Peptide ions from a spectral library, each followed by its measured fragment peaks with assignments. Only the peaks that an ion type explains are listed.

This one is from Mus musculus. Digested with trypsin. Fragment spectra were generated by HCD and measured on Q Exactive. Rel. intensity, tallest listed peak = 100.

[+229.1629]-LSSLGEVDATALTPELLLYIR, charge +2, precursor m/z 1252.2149
102.055	2	immonium E
136.076	2	immonium Y
158.092	2	y1-17
175.119	26	y1
181.097	2	TP-18 internal
187.072	3	GE internal
197.129	2	LT-18 internal
199.108	3	TP internal
201.124	2	SL internal
215.139	3	LT internal
227.103	14	PE internal
227.176	3	LL internal
230.170	100	tag ion
288.203	3	y2
315.260	32	a1
328.150	2	TPE internal
340.187	16	PEL internal
343.255	38	b1
402.292	8	a2
412.275	2	b2-18
430.287	32	b2
434.240	3	y3-17
451.265	3	y3
453.271	2	PELL internal
489.326	12	a3
499.309	18	b3-18
517.319	35	b3
564.351	6	y4
566.359	3	PELLL internal
602.407	14	a4
612.395	3	b4-18
630.403	19	b4
677.430	3	y5
687.425	16	b5
788.471	9	a6
790.519	10	y6
816.468	38	b6
915.536	12	b7
1016.613	19	y8
1030.562	19	b8
1101.597	7	b9
1117.664	8	y9
1273.687	3	b11
1301.777	3	y11
1386.765	3	b12
1402.826	4	y12
1403.833	5	y12 iso1
1456.831	2	y13-17
1473.871	12	y13
1588.890	3	y14
Reliability: 99%

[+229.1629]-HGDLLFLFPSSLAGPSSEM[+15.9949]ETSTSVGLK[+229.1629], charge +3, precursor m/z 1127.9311
102.056	2	immonium E
110.072	2	immonium H
120.081	69	immonium F
155.082	5	GP internal
157.097	11	VG internal
167.082	20	PS-18 internal
173.128	2	SL-28 internal
185.092	15	PS internal
201.124	3	SL internal
217.082	2	SE internal
217.134	3	FP-28 internal
224.103	5	GPS-18 internal
226.119	2	AGP internal
230.171	49	tag ion
233.165	5	LF-28 internal
242.113	3	GPS internal
245.129	3	FP internal
254.114	31	PSS-18 internal
259.075	6	EM[+15.9949]-18 internal
261.160	4	LF internal
270.144	8	b3(2+)
272.125	8	PSS internal
277.086	7	EM[+15.9949] internal
326.685	12	b4(2+)
339.204	6	LAGP internal
339.236	4	a1
357.214	5	SVGL internal
367.229	13	b1
376.276	77	y1
383.227	22	b5(2+)
385.209	2	PSSL internal
401.167	2	PSSE internal
424.251	3	b2
456.247	3	PSSLA internal
456.762	32	b6(2+)
489.360	19	y2
513.304	12	b7(2+)
539.278	65	b3
546.382	100	y3
548.203	3	PSSEM[+15.9949] internal
624.365	3	a4
645.450	24	y4
652.362	48	b4
732.482	28	y5
737.451	7	a5
765.446	59	b5
833.530	19	y6
884.522	10	a6
902.553	2	y7-18
912.516	56	b6
920.563	20	y7
997.607	6	a7
1021.611	14	y8
1025.600	37	b7
1144.674	5	a8
1145.679	5	a8 iso1
1150.653	5	y9
1172.667	22	b8
1233.687	4	y10-64
Reliability: 99%

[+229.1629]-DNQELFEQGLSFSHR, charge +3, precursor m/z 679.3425
101.072	7	immonium Q
102.056	19	immonium E
110.072	15	immonium H
120.081	100	immonium F
158.093	5	y1-17
175.119	29	y1
186.087	2	QG internal
225.099	6	SH internal
230.171	65	tag ion
233.165	5	LF-28 internal
240.098	9	QE-18 internal
249.123	8	FE-28 internal
258.109	3	QE internal
261.159	3	LF internal
277.119	11	FE internal
295.152	3	y2-17
312.178	5	y2
345.197	9	b1
382.184	2	y3-17
399.211	13	y3
431.245	2	a2
457.236	2	y8-18(2+)
457.731	3	y8-17(2+)
459.241	13	b2
546.279	12	y4
559.305	9	a3
570.274	3	b3-17
587.299	37	b3
633.311	28	y5
688.347	16	a4
699.315	4	b4-17
716.342	82	b4
746.395	7	y6
785.402	2	y7-18
801.431	7	a5
803.417	25	y7
812.402	3	b5-17
829.426	42	b5
913.462	3	y8-18
914.447	8	y8-17
931.476	8	y8
948.501	3	a6
976.495	8	b6
1042.508	2	y9-18
1060.519	6	y9
1105.535	4	b7
1207.585	2	y10
Reliability: 99%

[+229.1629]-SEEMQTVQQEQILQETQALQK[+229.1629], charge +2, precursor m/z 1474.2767
102.056	4	immonium E
230.170	100	tag ion
240.098	17	QE-18 internal
242.151	6	QI internal
258.108	5	QE internal
289.207	6	a1
317.202	29	b1
376.276	66	y1
418.251	22	a2
446.246	28	b2
486.323	6	y2-18
504.336	35	y2
547.292	30	a3
575.287	66	b3
617.421	28	y3
688.455	20	y4
706.325	24	b4
806.394	8	a5
816.512	8	y5
834.391	33	b5
907.445	7	a6
917.424	18	b6-18
917.556	6	y6
918.566	6	y6 iso1
935.432	21	b6
1006.512	8	a7
1016.495	18	b7-18
1034.501	18	b7
1162.564	5	b8
Reliability: 99%

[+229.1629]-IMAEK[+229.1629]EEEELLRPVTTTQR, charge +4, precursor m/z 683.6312
102.055	10	immonium E
112.087	15	immonium R-17
157.108	8	y1-18
158.092	19	y1-17
175.119	67	y1
230.170	100	tag ion
315.259	22	a1
343.255	25	b1
474.296	11	b2
516.324	8	b5(2+)
580.841	22	b6(2+)
592.859	23	y10(2+)
606.320	11	y5
644.027	11	b12(3+)
644.362	15	b12(3+) iso1
645.364	19	b7(2+)
657.379	11	y11(2+)
674.373	7	b4
686.718	6	y15(3+)
705.396	5	y6
709.883	19	b8(2+)
721.902	6	y12(2+)
722.401	9	y12(2+) iso1
774.405	33	b9(2+)
802.442	60	y7
830.948	13	b10(2+)
831.451	18	b10(2+) iso1
887.487	8	b11(2+)
887.989	11	b11(2+) iso1
Reliability: 99%